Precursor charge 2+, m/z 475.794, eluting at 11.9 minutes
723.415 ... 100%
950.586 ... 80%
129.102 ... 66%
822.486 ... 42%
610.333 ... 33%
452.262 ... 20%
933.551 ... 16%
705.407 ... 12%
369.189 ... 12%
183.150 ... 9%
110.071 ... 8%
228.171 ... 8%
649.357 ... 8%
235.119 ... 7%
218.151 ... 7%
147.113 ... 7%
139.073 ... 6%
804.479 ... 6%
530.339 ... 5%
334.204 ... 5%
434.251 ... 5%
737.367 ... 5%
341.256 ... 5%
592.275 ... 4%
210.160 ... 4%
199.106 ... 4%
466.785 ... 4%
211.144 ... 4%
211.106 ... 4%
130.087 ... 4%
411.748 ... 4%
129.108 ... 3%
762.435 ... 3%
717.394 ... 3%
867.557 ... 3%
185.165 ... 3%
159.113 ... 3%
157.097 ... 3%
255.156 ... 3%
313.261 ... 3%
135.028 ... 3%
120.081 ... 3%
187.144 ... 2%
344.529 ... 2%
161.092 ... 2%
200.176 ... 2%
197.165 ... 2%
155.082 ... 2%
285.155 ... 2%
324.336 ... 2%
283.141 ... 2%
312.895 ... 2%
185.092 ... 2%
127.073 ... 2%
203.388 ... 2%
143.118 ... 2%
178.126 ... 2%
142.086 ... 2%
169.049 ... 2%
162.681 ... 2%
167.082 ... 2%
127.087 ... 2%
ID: KVIGTPHAK
Est. probability: 0.99
Also possible: none
Calculated monoisotopic mass: 949.5709 Da; Share of listed intensity explained: 75%; Cleavages seen: 6 of 8; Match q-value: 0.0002; Observed mass: 949.573 Da
Peak identities: y_7+ at 723.415; prec+ at 950.586; y_1-H2O+ at 129.102; y_8+ at 822.486; y_6+ at 610.333; y_4+ at 452.262; y_7-H2O+ at 705.407; imm H at 110.071; b_2+ at 228.171; PH internal at 235.119; y_2+ at 218.151; y_1+ at 147.113; b_8+ at 804.479; y_4-H2O+ at 434.251; b_3+ at 341.256; b_2-H2O+ at 210.160; prec-H2O++ at 466.785; b_2-NH3+ at 211.144; y_1-NH3+ at 130.087; y_8++ at 411.748; a_3+ at 313.261; a_2+ at 200.176

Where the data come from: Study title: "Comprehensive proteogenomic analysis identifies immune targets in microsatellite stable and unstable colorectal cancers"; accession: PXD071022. Origin (species): Homo sapiens. Sample details: material: primary tumor tissue (colon); clinical group: colorectal adenocarcinoma; extract: HLA class I peptides (W6/32 immunoprecipitation). The analysis was done without digesting the sample with a protease. The mass spectrometer was Orbitrap Ascend.